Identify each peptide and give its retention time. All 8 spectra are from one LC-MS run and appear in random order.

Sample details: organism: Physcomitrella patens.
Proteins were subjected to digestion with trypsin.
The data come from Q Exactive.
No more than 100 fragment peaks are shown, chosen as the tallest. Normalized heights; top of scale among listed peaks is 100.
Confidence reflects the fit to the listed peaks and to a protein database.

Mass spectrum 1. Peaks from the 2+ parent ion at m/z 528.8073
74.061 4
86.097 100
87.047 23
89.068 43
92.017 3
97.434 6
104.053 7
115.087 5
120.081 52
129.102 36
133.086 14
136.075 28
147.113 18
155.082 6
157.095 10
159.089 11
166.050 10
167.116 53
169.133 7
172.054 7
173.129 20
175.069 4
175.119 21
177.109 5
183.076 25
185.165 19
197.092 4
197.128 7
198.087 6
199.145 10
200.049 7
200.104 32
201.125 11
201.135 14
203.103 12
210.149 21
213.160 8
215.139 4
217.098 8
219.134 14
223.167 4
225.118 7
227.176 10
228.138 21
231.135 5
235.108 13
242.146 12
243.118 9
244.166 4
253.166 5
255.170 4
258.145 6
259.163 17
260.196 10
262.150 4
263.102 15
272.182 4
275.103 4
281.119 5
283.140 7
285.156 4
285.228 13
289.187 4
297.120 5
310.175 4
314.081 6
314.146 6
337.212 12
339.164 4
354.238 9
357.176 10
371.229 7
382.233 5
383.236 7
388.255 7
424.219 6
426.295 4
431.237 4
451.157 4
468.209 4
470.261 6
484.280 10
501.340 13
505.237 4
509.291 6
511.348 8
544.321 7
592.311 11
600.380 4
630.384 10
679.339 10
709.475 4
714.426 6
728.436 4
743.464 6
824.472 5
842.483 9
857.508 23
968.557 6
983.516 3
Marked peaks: immonium L/I = 86.097, y1-H2O = 129.102, y1 = 147.113, b2-NH3 = 183.076, b2 = 200.104, y2 = 260.196, b3-NH3 = 297.120, b3 = 314.146, NLE-H2O internal = 339.164, NLE internal = 357.176, y3-NH3 = 371.229, y3 = 388.255, NLEL internal = 470.261, y8-H2O^2+ = 484.280, y4 = 501.340, y5 = 630.384, y6 = 743.464, y7 = 857.508
Putative IDs:
* AQNLELQLK [0.99]
tR = 34.6 min

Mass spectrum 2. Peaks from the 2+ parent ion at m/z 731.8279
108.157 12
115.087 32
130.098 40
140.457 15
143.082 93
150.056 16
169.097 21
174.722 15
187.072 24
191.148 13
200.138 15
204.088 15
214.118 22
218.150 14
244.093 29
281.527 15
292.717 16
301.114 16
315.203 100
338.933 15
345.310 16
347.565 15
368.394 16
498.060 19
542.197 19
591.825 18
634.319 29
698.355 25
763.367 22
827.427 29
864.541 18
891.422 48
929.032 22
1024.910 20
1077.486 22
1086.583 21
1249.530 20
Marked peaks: a2 = 115.087, b2 = 143.082, PA internal = 169.097, AD internal = 187.072, y2-H2O = 200.138, b3 = 214.118, y2 = 218.150, ADG internal = 244.093, ADGG internal = 301.114, y3 = 315.203, y6 = 634.319, y7 = 763.367, y9-CH4SO = 827.427, y9 = 891.422, y11 = 1077.486, y13 = 1249.530
Putative IDs:
* AAADGGEGAEM[Oxidation]ATPAK [0.99]
tR = 24.2 min

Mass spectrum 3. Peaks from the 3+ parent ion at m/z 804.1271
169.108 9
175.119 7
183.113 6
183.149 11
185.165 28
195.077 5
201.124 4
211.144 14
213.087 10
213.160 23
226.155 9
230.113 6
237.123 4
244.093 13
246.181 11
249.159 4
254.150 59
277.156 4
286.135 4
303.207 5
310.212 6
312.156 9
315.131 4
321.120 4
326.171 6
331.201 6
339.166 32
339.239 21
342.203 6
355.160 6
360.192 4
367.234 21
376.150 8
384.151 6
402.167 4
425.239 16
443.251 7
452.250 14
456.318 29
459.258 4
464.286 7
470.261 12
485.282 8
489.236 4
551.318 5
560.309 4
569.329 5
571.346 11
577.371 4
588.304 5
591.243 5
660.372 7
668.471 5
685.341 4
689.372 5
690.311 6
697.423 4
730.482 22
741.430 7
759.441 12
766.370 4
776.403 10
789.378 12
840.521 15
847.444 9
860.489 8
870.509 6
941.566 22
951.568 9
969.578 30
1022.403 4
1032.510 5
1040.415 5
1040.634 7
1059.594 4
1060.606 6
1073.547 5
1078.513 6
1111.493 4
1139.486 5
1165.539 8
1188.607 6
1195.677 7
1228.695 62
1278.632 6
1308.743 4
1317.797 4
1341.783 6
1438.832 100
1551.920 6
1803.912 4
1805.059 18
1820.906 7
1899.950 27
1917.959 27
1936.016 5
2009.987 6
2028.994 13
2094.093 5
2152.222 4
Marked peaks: a2 = 185.165, b2 = 213.160, y2-H2O = 226.155, PGV internal = 254.150, VIP internal = 310.212, VPE internal = 326.171, b3 = 342.203, PGVI internal = 367.234, b4-H2O = 425.239, b4 = 443.251, y4-H2O = 452.250, PGVIP internal = 464.286, y4 = 470.261, y5-H2O = 551.318, y5 = 569.329, PGVIPL internal = 577.371, b5-H2O = 588.304, PASIYK internal = 660.372, y6 = 697.423, y7 = 860.489, y9 = 1060.606, y11 = 1228.695, y12 = 1341.783, y13 = 1438.832, y14 = 1551.920, y17 = 1805.059
Putative IDs:
* LVETYPGVIPLPASIYKVPEPK [0.99]
tR = 43.8 min

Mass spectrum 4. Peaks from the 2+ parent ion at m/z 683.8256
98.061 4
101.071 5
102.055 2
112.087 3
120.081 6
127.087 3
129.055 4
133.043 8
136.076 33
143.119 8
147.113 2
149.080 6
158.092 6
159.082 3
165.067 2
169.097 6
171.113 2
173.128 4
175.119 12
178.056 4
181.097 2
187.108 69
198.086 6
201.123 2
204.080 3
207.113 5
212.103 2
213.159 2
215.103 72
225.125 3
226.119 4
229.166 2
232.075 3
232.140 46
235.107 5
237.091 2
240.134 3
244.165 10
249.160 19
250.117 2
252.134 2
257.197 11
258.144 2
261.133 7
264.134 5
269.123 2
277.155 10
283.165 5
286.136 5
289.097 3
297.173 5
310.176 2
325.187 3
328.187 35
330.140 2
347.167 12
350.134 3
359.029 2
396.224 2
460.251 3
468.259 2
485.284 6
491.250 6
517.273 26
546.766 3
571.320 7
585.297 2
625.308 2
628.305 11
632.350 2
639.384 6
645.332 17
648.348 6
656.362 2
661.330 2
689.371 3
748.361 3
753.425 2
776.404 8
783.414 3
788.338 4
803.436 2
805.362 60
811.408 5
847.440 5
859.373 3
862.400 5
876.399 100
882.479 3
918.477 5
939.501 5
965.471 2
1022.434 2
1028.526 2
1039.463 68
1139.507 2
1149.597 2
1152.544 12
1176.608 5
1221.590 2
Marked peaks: immonium Q = 101.071, immonium R-NH3 = 112.087, immonium C(cam) = 133.043, immonium Y = 136.076, GI-CO internal = 143.119, y1-NH3 = 158.092, GI internal = 171.113, y1 = 175.119, a2 = 187.108, AC[Carbamidomethyl]-CO internal = 204.080, YA-CO internal = 207.113, VL internal = 213.159, b2 = 215.103, AC[Carbamidomethyl] internal = 232.075, y2 = 232.140, YA internal = 235.107, LY-CO internal = 249.160, LY internal = 277.155, C[Carbamidomethyl]Q internal = 289.097, b3-H2O = 310.176, b3 = 328.187, y3-NH3 = 330.140, y3 = 347.167, y4 = 460.251, b4 = 491.250, y5 = 517.273, y6-NH3 = 628.305, y6 = 645.332, y7-NH3 = 788.338, y7 = 805.362, y8-NH3 = 859.373, y8 = 876.399, y9-NH3 = 1022.434, y9 = 1039.463, y10 = 1152.544
Putative IDs:
* DVLYAC[Carbamidomethyl]QGIDGR [0.99]
tR = 33.4 min

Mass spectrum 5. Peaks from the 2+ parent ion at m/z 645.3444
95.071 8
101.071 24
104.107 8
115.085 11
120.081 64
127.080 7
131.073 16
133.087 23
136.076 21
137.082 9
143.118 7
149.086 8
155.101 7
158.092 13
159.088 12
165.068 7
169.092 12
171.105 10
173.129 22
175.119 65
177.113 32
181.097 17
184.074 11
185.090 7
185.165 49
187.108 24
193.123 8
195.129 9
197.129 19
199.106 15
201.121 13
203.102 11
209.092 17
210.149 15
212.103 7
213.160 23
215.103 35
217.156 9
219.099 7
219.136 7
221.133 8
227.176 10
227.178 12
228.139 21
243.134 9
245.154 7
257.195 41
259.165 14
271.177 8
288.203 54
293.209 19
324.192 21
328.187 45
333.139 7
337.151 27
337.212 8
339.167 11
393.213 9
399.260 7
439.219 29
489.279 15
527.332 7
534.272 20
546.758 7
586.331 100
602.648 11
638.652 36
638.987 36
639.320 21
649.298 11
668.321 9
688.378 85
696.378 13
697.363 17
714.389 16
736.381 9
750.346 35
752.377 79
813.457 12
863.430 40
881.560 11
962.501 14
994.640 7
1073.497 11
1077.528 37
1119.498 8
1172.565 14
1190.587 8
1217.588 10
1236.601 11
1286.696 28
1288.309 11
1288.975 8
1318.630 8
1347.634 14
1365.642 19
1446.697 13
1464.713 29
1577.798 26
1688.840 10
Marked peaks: y1-NH3 = 158.092, y1 = 175.119, a2 = 185.165, b2 = 213.160, y2-NH3 = 271.177, y2 = 288.203, b3 = 328.187, y4 = 534.272, y5 = 649.298, y6 = 750.346, y7 = 863.430, y8 = 962.501, y9 = 1077.528
Putative IDs:
* VLDVLTDMDLR [0.99]
tR = 42.8 min

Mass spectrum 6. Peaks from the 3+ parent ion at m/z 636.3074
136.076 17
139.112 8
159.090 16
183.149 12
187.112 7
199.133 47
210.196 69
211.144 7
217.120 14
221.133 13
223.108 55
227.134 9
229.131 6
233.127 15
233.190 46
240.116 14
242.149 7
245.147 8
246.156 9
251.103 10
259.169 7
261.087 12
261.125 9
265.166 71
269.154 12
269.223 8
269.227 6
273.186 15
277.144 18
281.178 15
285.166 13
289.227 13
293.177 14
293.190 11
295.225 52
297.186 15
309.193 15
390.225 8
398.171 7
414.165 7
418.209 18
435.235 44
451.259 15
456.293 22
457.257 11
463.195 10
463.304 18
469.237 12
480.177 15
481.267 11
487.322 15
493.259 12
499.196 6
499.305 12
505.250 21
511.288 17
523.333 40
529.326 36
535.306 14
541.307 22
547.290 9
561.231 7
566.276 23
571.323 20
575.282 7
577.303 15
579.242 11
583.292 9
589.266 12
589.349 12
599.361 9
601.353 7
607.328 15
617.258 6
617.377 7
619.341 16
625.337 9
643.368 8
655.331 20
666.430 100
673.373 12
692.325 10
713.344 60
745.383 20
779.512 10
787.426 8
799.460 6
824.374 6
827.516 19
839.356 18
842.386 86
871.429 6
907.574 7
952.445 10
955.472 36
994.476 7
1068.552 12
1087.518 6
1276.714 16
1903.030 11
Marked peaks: immonium Y = 136.076, a2 = 223.108, b2 = 251.103, y3-NH3 = 418.209, y3 = 435.235, y7-H2O^2+ = 469.237, b5-H2O = 561.231, y4 = 566.276, b5 = 579.242, b6 = 692.325, y5 = 713.344, y6-H2O = 824.374, b7 = 839.356, y6 = 842.386, b8 = 952.445, y7 = 955.472, y8 = 1068.552
Putative IDs:
* SYEQALM[Oxidation]ILEFMPYR [0.99]
tR = 45.8 min

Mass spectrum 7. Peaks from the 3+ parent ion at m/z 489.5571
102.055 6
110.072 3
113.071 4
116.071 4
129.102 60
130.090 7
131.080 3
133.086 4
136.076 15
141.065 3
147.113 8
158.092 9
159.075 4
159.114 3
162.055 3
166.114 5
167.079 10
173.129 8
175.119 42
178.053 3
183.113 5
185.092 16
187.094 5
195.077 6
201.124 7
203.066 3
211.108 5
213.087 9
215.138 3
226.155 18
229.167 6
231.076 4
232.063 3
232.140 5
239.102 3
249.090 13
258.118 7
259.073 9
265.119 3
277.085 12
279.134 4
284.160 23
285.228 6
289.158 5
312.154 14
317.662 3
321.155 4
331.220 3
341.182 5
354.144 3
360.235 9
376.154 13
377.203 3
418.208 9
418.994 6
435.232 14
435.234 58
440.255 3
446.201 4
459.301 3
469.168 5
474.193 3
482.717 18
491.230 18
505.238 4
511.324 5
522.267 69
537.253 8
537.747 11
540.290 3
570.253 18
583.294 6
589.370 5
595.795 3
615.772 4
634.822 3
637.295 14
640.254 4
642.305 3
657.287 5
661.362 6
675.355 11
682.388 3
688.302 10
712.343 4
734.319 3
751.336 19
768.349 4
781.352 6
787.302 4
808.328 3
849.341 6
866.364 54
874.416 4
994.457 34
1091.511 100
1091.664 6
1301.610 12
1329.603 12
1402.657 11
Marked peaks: immonium E = 102.055, immonium Y = 136.076, y1-NH3 = 158.092, y1 = 175.119, SP internal = 185.092, DS internal = 203.066, b2-CH4SO = 213.087, PK internal = 226.155, a2 = 249.090, b2-H2O = 259.073, b2 = 277.085, b3-CH4SO = 312.154, y2-NH3 = 321.155, PKD internal = 341.182, b3 = 376.154, y3-NH3 = 418.208, y3 = 435.234, y4-NH3 = 505.238, y4 = 522.267, y9-H2O^2+ = 537.253, y9-NH3^2+ = 537.747, PKDND internal = 570.253, b5-H2O = 583.294, y10^2+ = 595.795, y5 = 637.295, PKDNDS internal = 657.287, y6 = 751.336, y7-NH3 = 849.341, y7 = 866.364, y8 = 994.457, y9 = 1091.511, y11-H2O = 1301.610
Putative IDs:
* M[Oxidation]EVPKDNDSPYR [0.99]
tR = 26.2 min

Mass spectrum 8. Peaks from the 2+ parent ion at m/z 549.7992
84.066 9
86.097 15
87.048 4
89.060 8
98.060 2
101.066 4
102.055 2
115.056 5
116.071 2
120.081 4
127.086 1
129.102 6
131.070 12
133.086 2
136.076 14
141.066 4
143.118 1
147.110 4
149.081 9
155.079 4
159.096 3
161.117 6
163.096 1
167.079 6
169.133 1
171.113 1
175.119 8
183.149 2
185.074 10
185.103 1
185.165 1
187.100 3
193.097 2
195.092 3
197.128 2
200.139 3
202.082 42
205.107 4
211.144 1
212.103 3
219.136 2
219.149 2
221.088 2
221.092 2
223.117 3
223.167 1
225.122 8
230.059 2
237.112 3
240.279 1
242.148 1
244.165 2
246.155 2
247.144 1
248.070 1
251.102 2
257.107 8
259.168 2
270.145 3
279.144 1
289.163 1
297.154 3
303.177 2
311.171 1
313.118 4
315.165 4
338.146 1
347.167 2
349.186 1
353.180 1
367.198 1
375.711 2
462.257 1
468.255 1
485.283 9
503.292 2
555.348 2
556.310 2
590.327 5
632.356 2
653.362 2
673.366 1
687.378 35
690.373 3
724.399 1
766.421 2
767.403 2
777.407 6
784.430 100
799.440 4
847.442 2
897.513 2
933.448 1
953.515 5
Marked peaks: immonium L/I = 86.097, LG-CO internal = 143.118, LG internal = 171.113, y1 = 175.119, LP-CO internal = 183.149, b2 = 202.082, LP internal = 211.144, LGA internal = 242.148, y2 = 246.155, b3-H2O = 297.154, y3 = 303.177, b3 = 315.165, y5-H2O = 485.283, y5 = 503.292, y6 = 590.327, y7 = 687.378, y8-H2O = 766.421, y8-NH3 = 767.403, y8 = 784.430, y9 = 897.513
Putative IDs:
* SNLPPSSLGAR [0.99]
tR = 30.0 min